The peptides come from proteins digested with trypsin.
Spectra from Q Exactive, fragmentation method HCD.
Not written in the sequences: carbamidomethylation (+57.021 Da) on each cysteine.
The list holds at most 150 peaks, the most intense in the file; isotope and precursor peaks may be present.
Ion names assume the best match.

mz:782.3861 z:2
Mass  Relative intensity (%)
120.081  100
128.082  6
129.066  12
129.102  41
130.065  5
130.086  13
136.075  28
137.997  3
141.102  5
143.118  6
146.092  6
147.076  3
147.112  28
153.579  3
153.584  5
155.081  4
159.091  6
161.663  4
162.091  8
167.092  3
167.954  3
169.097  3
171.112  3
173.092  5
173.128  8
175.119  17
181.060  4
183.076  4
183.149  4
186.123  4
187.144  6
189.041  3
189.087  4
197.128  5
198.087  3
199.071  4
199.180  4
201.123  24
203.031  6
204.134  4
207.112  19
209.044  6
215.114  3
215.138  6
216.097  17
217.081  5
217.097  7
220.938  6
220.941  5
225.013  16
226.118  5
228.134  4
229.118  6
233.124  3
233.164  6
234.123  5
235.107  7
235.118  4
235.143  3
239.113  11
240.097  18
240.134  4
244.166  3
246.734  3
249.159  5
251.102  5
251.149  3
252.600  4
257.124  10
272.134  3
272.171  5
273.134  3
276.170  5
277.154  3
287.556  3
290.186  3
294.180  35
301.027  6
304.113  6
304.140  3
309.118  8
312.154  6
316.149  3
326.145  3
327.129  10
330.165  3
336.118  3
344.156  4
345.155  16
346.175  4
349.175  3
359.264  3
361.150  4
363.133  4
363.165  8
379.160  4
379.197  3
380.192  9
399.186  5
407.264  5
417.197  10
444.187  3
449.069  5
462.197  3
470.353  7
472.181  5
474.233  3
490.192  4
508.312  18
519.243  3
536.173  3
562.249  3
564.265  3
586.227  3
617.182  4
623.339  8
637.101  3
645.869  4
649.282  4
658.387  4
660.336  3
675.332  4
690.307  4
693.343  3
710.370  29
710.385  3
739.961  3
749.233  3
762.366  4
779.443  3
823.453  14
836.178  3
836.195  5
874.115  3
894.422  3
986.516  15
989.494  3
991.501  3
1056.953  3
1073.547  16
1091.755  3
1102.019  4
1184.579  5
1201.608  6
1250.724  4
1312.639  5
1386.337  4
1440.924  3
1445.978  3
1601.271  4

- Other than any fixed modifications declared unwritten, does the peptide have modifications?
  No.

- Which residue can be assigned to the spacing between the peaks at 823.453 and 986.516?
  Measured gap 163.063 versus residue mass 163.063: a match to tyrosine (Y).

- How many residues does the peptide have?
  13 residues in total.

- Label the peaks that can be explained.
  120.081 [Imm-F]; 129.102 [y1-H2O]; 130.086 [y1-NH3]; 136.075 [Imm-Y]; 147.112 [y1]; 173.128 [int(LS-CO)]; 187.144 [int(TL-CO)]; 189.087 [int(DT-CO)]; 197.128 [int(TL-H2O)]; 198.087 [int(SQ-H2O)]; 199.071 [int(DT-H2O)]; 201.123 [int(LS)]; 207.112 [a2]; 215.138 [int(TL)]; 216.097 [int(SQ)]; 217.081 [int(DT)]; 217.097 [b2-H2O]; 235.107 [b2]; 251.102 [int(SY)]; 257.124 [int(QQ)]; 276.170 [y2-H2O]; 277.154 [y2-NH3]; 294.180 [y2]; 304.113 [int(SDT)]; 312.154 [int(DTL-H2O)]; 316.149 [int(LSD)]; 326.145 [int(SQQ-H2O)]; 330.165 [int(DTL)]; 344.156 [int(SQQ)]; 345.155 [b3-H2O]; 361.150 [int(QSY-H2O)]; 363.165 [b3]; 379.160 [int(QSY)]; 407.264 [y3]; 417.197 [int(LSDT)]; 508.312 [y4]; 623.339 [y5]; 693.343 [y6-NH3]; 710.370 [y6]; 823.453 [y7]; 986.516 [y8]; 1073.547 [y9]; 1184.579 [y10-NH3]; 1201.608 [y10]; 1312.639 [y11-NH3]

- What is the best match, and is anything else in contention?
  1. FSQQSYLSDTLFK (firm, 99%)

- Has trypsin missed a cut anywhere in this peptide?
  No site was missed.

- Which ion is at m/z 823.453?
  The peak at m/z 823.453 is assigned to y7, which represents the last 7 residues (LSDTLFK), charge 1+.

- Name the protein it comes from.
  Mannose-6-phosphate isomerase (KsCSTR_40850, Q1Q7J3, Kuenenia stuttgartiensis), residues 12 to 24.

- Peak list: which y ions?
  y1, y2, y3, y4, y5, y6, y7, y8, y9 and y10.